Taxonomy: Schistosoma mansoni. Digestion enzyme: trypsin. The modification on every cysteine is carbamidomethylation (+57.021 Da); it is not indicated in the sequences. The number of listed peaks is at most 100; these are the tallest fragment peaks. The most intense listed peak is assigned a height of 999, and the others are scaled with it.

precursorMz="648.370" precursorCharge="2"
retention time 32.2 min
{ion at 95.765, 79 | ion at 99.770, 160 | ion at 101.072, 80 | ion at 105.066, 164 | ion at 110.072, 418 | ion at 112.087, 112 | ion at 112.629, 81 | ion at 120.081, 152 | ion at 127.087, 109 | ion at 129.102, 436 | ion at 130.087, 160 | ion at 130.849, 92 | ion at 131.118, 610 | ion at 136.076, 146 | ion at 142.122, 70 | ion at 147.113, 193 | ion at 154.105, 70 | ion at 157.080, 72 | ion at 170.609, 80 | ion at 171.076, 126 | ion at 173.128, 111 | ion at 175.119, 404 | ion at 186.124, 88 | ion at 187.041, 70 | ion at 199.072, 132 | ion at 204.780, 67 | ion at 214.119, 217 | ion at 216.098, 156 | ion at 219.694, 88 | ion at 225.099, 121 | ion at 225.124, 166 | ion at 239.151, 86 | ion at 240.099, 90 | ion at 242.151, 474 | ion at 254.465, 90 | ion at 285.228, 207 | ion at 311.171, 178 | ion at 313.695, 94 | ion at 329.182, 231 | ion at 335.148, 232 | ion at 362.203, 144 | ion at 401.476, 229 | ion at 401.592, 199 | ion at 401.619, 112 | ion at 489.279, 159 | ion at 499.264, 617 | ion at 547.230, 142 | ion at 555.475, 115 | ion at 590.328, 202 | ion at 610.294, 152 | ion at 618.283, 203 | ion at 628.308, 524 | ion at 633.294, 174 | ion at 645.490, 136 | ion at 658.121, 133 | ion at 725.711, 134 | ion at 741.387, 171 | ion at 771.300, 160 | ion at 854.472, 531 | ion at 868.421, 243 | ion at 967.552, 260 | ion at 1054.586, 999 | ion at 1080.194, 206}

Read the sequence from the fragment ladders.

The precursor has m/z 648.370 and charge 2+, which gives a neutral mass of 1294.725 Da.

y series, reading in from the C-terminus, initial value water plus a proton (19.018):
y1 147.113: +128.095 = K
y3 362.203: +215.090 = a gap (could be N + T, or Q + S, in either order)
y4 499.264: +137.061 = H
y5 628.308: +129.044 = E
y6 741.387: +113.079 = L/I
y7 854.472: +113.085 = L/I
y8 967.552: +113.080 = L/I
y9 1054.586: +87.034 = S
From the last y ion to the intact peptide (MH+): 241.15 = a gap (could be L/I + Q, in either order)

b series read N-terminus first; origin at a proton (1.007):
b2 242.151: +241.144 = a gap (could be L/I + Q, in either order)
b3 329.182: +87.031 = S

What the steps support is [241.144]SLLLEH[215.090]K; they leave the rest open. Any L could be I.

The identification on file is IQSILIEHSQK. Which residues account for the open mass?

IQ accounts for the 241.144 gap (calc. 241.143).
SQ accounts for the 215.090 gap (calc. 215.091).
Peptide mass: 1294.725 Da (calculated).

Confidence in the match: confident, 99%
Peak assignments:
- 147.113: y1
- 362.203: y3
- 499.264: y4
- 628.308: y5
- 741.387: y6
- 854.472: y7
- 967.552: y8
- 1054.586: y9
- 242.151: b2
- 329.182: b3
- 129.102: y1-H2O
- 130.087: y1-NH3
- 610.294: y5-H2O
- 225.124: b2-NH3
- 311.171: b3-H2O
- 216.098: internal QS
- 225.099: internal HS
- 101.072: immonium Q
- 110.072: immonium H